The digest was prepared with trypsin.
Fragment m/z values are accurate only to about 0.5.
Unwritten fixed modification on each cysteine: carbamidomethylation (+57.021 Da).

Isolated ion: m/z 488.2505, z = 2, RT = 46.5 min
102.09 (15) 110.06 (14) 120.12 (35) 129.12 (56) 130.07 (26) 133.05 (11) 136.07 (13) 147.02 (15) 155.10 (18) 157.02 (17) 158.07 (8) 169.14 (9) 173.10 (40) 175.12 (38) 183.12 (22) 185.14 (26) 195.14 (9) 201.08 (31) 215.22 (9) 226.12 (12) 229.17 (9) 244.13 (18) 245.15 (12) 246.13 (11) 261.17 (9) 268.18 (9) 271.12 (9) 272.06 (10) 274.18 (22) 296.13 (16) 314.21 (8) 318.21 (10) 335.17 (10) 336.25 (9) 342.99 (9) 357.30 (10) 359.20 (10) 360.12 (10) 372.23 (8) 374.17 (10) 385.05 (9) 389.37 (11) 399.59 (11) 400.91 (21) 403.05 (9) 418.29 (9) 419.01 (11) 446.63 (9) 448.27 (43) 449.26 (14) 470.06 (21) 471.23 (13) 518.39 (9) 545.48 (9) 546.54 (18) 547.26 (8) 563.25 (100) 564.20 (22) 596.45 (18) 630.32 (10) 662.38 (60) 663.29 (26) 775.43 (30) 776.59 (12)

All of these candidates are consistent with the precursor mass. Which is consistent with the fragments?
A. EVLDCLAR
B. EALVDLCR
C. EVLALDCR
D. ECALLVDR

The answer is B, EALVDLCR. b and y ions matched to peaks: 5 for A, 8 for B, 5 for C and 2 for D.

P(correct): 0.99
Explained peaks: 563.25 (y4) | 662.38 (y5) | 448.27 (y3) | 173.10 (a2) | 175.12 (y1) | 201.08 (b2) | 775.43 (y6) | 663.29 (y5 13C) | 183.12 (b2-18) | 564.20 (y4 13C) | 296.13 (b3-18) | 102.09 (a1) | 449.26 (y3 13C) | 776.59 (y6 13C) | 335.17 (y2) | 314.21 (b3)